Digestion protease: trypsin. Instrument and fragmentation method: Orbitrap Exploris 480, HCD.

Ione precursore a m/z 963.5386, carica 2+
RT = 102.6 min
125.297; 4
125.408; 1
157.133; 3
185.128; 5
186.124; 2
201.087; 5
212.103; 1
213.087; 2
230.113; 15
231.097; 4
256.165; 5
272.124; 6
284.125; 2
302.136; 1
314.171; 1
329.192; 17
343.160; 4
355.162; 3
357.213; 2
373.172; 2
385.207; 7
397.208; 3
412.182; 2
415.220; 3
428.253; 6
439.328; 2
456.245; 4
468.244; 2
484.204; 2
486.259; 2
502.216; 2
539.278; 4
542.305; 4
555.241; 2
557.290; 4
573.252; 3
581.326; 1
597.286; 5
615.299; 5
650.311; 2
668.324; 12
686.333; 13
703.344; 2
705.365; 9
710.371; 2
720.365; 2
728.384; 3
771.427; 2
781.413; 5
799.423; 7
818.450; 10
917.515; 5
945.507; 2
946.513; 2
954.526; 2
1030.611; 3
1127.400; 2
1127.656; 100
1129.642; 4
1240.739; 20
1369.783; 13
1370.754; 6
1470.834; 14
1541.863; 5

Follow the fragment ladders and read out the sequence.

Neutral precursor mass: 1925.063 Da, from m/z 963.5386 at charge 2+.

Here is the y series, read from the C-terminus and starting from water plus a proton (19.018):
y? 329.192: +310.174 = residues left unassigned
y? 542.305: +213.113 = tentatively G + R, or N + V, order unknown
y? 705.365: +163.060 = Y
y? 818.450: +113.085 = L/I
y? 917.515: +99.065 = V
y? 1030.611: +113.096 = L/I
y? 1127.656: +97.045 = P
y? 1240.739: +113.083 = L/I
y? 1369.783: +129.044 = E
y? 1470.834: +101.051 = T
y? 1541.863: +71.029 = A
From the end of the y ladder to the whole peptide (MH+): 384.21 = residues left unassigned

Stepping through the b ions from the N-terminus, beginning from a proton (1.007):
b2 185.128: +184.121 = tentatively A + L/I, order unknown
b3 256.165: +71.037 = A
b4 385.207: +129.042 = E
b5 456.245: +71.038 = A
b6 557.290: +101.045 = T
b7 686.333: +129.043 = E
b8 799.423: +113.090 = L/I

Sequence with mass gaps: {184.121}AEATELPLVLY{213.113}{310.174}. Leu and Ile weigh the same, so both are written L.

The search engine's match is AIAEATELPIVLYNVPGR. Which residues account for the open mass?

The gap of 184.121 is AI, calculated 184.121.
The gap of 213.113 is NV, calculated 213.111.
The gap of 310.174 is PGR, calculated 310.175.
The whole peptide comes to 1925.062 Da, against 1925.063 measured.

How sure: 99%
Annotation: 157.133 = a(2), 185.128 = b(2), 201.087 = int. AE, 213.087 = int. TE-18, 231.097 = int. TE, 256.165 = b(3), 272.124 = int. AEA, 284.125 = int. EAT-18, 302.136 = int. EAT, 314.171 = int. IAE, 329.192 = y(3), 357.213 = a(4), 373.172 = int. AEAT, 385.207 = b(4), 415.220 = int. ATEL, 456.245 = b(5), 539.278 = b(6)-18, 542.305 = y(5), 557.290 = b(6), 668.324 = b(7)-18, 686.333 = b(7), 705.365 = y(6), 771.427 = y(14)^2, 781.413 = b(8)-18, 799.423 = b(8), 818.450 = y(7), 917.515 = y(8), 954.526 = parent-18^2, 1030.611 = y(9), 1127.656 = y(10), 1240.739 = y(11), 1369.783 = y(12), 1470.834 = y(13), 1541.863 = y(14)